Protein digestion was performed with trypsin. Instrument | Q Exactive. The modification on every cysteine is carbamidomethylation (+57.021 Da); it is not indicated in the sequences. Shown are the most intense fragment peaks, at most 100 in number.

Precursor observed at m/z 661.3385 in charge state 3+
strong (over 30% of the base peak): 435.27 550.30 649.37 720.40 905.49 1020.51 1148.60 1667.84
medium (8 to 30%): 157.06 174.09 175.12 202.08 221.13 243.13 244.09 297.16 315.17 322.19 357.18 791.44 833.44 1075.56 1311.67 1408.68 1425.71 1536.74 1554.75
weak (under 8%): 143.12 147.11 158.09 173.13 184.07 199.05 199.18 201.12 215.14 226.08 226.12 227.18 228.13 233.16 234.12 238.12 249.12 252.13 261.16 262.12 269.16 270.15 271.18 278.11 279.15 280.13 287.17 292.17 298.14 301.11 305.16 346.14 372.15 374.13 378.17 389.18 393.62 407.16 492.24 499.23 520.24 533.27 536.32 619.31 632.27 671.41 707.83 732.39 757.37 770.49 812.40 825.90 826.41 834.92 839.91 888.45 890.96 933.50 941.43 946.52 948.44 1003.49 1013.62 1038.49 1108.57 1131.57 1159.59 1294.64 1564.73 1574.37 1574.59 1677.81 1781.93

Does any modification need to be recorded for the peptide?
No, none.

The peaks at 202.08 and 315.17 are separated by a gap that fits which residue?
The distance between the peaks is 113.09, which fits the residue mass of leucine or isoleucine (L/I), 113.08.

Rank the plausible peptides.
NSIIENYKDNAAVDIFR, very high

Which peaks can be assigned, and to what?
[(158.09, "y1-NH3"), (173.13, "int(SI-CO)"), (174.09, "a2"), (175.12, "y1"), (184.07, "b2-H2O"), (199.18, "int(II-CO)"), (201.12, "int(SI)"), (202.08, "b2"), (215.14, "int(IE-CO)"), (226.08, "int(EN-H2O)"), (227.18, "int(II)"), (233.16, "int(IF-CO)"), (243.13, "int(IE)"), (244.09, "int(EN)"), (261.16, "int(IF)"), (278.11, "int(NY)"), (287.17, "a3"), (292.17, "int(YK)"), (297.16, "b3-H2O"), (298.14, "b3-NH3"), (301.11, "int(DNA)"), (305.16, "y2-NH3"), (315.17, "b3"), (322.19, "y2"), (357.18, "int(IEN)"), (372.15, "int(DNAA)"), (407.16, "int(ENY)"), (435.27, "y3"), (520.24, "int(IENY)"), (533.27, "y4-NH3"), (550.30, "y4"), (649.37, "y5"), (720.40, "y6"), (791.44, "y7"), (825.90, "y14-NH3 2+"), (888.45, "y8-NH3"), (890.96, "y15 2+"), (905.49, "y8"), (1003.49, "y9-NH3"), (1020.51, "y9"), (1131.57, "y10-NH3"), (1148.60, "y10"), (1294.64, "y11-NH3"), (1311.67, "y11"), (1408.68, "y12-NH3"), (1425.71, "y12"), (1536.74, "y13-H2O"), (1554.75, "y13"), (1667.84, "y14")]

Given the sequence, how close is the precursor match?
A theoretical m/z of 661.3374 puts the error at +1.6 ppm.

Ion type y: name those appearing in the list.
y1, y2, y3, y4, y5, y6, y7, y8, y9, y10, y11, y12, y13, y14 and y15.

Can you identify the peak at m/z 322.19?
m/z 322.19 is labelled y2, which refers to the last 2 residues (FR), charge 1+.

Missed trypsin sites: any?
1 altogether: after K8.